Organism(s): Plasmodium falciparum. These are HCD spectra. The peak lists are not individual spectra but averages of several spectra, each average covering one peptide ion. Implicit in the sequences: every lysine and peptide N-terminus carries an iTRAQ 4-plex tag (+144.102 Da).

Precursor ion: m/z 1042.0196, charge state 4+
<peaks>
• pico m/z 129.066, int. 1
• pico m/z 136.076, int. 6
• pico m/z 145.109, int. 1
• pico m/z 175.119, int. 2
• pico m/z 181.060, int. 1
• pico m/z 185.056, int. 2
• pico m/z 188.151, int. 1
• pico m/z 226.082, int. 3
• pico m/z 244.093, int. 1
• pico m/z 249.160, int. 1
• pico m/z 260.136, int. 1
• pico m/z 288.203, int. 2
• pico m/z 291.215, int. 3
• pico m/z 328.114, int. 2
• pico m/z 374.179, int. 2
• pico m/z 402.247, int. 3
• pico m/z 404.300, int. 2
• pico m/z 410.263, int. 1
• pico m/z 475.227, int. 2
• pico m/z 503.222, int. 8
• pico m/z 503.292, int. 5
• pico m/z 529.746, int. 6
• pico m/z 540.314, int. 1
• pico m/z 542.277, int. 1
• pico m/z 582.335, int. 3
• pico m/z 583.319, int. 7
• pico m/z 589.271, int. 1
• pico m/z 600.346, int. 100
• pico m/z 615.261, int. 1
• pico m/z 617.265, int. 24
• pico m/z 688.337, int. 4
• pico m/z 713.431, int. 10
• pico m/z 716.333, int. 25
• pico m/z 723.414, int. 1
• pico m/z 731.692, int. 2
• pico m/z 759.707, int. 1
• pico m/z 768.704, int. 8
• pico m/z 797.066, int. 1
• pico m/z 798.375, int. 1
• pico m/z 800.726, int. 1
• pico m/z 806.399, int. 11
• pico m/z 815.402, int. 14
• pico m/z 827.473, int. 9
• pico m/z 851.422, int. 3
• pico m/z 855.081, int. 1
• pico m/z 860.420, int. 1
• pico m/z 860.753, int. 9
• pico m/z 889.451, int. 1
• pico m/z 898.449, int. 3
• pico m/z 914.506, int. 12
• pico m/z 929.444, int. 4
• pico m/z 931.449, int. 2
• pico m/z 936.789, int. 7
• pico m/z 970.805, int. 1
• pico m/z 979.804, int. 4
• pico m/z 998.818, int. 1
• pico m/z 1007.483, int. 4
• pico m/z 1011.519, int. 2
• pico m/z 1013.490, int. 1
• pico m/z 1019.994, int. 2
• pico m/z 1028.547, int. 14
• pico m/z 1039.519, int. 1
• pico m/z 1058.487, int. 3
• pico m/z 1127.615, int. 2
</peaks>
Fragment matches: {"y(5)": 600.346, "b(5)": 716.333, "b(4)": 617.265, "y(9)": 1028.547, "b(6)": 815.402, "y(8)": 914.506, "b(18)+++": 806.399, "y(6)": 713.431, "y(7)": 827.473, "b(19)+++": 860.753, "b(17)+++": 768.704, "b(3)": 503.222, "b(21)+++": 936.789, "y(5)-NH3": 583.319, "immonium Y": 136.076, "y(4)": 503.292, "a(5)": 688.337, "b(7)": 929.444, "b(22)+++": 979.804, "y(3)": 402.247, "b(8)": 1058.487, "y(5)-H2O": 582.335, "b(20)+++": 898.449, "internal-NE-H2O": 226.082, "y(9)-NH3": 1011.519, "b(15)++": 1019.994, "b(2)": 374.179, "y(10)": 1127.615, "a(3)": 475.227, "y(1)": 175.119, "y(2)": 288.203, "b(23)+++": 1013.490, "a(4)": 589.271, "internal-NE": 244.093, "b(1)": 260.136, "internal-HQLY": 542.277, "b(6)-NH3": 798.375, "intact tag": 145.109, "internal-KH": 410.263}
Interpretation: DNENVVNEYSSELEKHQLYIDETVNSNIPTNLR
How sure: near certain, 99%
PTMs: only the fixed ones; Chemical formula: C173[13C]6H282N48[15N]2O64; Theoretical neutral mass: 4164.0491 Da; Explained intensity: 87%; Bond coverage: 25 of 32; Residues the ladder does not order: Y9-K15, H16-Q17